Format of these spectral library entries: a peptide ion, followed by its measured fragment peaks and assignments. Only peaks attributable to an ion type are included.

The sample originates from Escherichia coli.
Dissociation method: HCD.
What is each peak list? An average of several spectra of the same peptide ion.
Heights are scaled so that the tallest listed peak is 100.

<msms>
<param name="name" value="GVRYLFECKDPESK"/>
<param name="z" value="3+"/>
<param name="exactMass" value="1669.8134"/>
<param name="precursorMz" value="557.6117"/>
<mz_array>102.055 120.081 129.102 130.086 136.076 147.113 199.107 216.134 227.102 234.144 313.198 314.134 345.176 460.239 561.349 589.344 708.416 736.412 837.459 865.453</mz_array>
<intensity_array>18 73 100 20 19 15 20 10 20 50 22 10 7 50 20 24 16 17 12 21</intensity_array>
<annotation>"imm. E" "imm. F" "a2" "y1-NH3" "imm. Y" "y1" "int. PE-CO" "y2-H2O" "int. PE" "y2" "b3" "int. PES" "y3-H2O" "y4" "a5" "b5" "a6" "b6" "a7" "b7"</annotation>
</msms>
Certainty: 99%

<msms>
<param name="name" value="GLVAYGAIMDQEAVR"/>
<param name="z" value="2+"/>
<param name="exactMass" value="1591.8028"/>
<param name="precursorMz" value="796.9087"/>
<mz_array>136.076 143.118 175.119 270.181 341.220 602.327 717.354 848.396 961.480 1032.516 1089.536 1252.601 1323.640</mz_array>
<intensity_array>46 20 46 54 23 29 23 55 42 22 100 53 28</intensity_array>
<annotation>"imm. Y" "a2" "y1" "b3" "b4" "y5" "y6" "y7" "y8" "y9" "y10" "y11" "y12"</annotation>
</msms>
Certainty: 99%

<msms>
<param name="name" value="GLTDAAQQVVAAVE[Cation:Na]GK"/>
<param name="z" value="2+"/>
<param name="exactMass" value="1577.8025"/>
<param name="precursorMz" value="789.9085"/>
<mz_array>101.071 129.102 130.087 143.118 147.113 153.102 186.124 204.134 217.082 596.302 695.371 794.435 922.493 1050.556 1121.593 1192.630 1307.657 1347.689 1375.686 1408.706</mz_array>
<intensity_array>12 58 30 83 47 13 19 100 17 17 13 14 24 25 36 24 23 35 19 16</intensity_array>
<annotation>"imm. Q" "y1-H2O" "y1-NH3" "a2" "y1" "b2-H2O" "y2-H2O" "y2" "int. TD" "y6" "y7" "y8" "y9" "y10" "y11" "y12" "y13" "a14" "b14" "y14"</annotation>
</msms>
Certainty: 99%

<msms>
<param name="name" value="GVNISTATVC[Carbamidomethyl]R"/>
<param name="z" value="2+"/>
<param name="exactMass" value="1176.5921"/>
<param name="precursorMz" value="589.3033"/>
<mz_array>86.097 87.055 129.102 157.097 158.092 175.119 200.139 228.134 271.140 318.123 335.147 535.262 606.302 707.350 776.370 794.381</mz_array>
<intensity_array>65 35 100 33 9 42 34 10 44 15 6 10 14 22 7 48</intensity_array>
<annotation>"imm. L/I" "imm. N" "a2" "b2" "y1-NH3" "y1" "int. NI-CO" "int. NI" "b3" "y2-NH3" "y2" "y4" "y5" "y6" "y7-H2O" "y7"</annotation>
</msms>
Certainty: 99%

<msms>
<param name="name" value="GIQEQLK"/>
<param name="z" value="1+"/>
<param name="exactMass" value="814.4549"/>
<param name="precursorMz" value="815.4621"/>
<mz_array>84.045 86.097 101.071 129.102 143.118 147.113 171.113 260.197 299.172 368.155 370.246 386.165 388.255 428.214 517.297 539.248 556.271 645.356</mz_array>
<intensity_array>11 28 100 24 31 20 43 25 73 9 16 41 25 54 22 9 17 11</intensity_array>
<annotation>"imm. E-H2O" "imm. L/I" "imm. Q" "y1-H2O" "a2" "y1" "b2" "y2" "b3" "int. QEQ-H2O" "y3-H2O" "int. QEQ" "y3" "b4" "y4" "b5-NH3" "b5" "y5"</annotation>
</msms>
Certainty: 99%